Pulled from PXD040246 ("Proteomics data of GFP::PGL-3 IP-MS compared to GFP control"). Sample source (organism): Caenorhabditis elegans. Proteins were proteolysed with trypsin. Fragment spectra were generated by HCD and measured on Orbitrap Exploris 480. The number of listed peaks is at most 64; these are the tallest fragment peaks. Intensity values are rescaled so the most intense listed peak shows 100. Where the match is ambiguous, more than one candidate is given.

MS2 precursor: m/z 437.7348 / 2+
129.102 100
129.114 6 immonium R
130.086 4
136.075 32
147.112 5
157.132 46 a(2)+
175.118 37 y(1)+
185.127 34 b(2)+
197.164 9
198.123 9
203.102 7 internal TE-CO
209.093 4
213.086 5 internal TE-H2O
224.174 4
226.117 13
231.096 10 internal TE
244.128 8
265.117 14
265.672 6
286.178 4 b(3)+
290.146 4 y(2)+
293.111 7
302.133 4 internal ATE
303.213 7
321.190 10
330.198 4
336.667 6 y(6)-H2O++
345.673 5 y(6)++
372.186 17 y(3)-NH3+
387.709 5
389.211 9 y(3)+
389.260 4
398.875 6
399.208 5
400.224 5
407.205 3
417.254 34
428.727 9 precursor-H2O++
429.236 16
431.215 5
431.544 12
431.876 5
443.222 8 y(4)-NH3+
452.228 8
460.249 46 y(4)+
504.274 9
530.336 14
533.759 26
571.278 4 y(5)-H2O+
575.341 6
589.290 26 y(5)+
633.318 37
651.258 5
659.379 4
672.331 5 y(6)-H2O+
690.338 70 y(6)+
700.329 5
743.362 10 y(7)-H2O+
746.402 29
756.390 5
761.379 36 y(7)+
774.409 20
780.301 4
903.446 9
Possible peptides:
1. LATEAVDR, probability 99%
Mods: none | Formula: C36H63N11O14 | Monoisotopic mass: 873.4556 Da | Matched intensity: 44% | Protein match: Acyl-CoA dehydrogenase family member 11 (acdh-11, Q9XWZ2) | Location: 185-192 | Taxon: Caenorhabditis elegans | Precursor neutral mass: 873.455 Da | Stretches of unproven order: none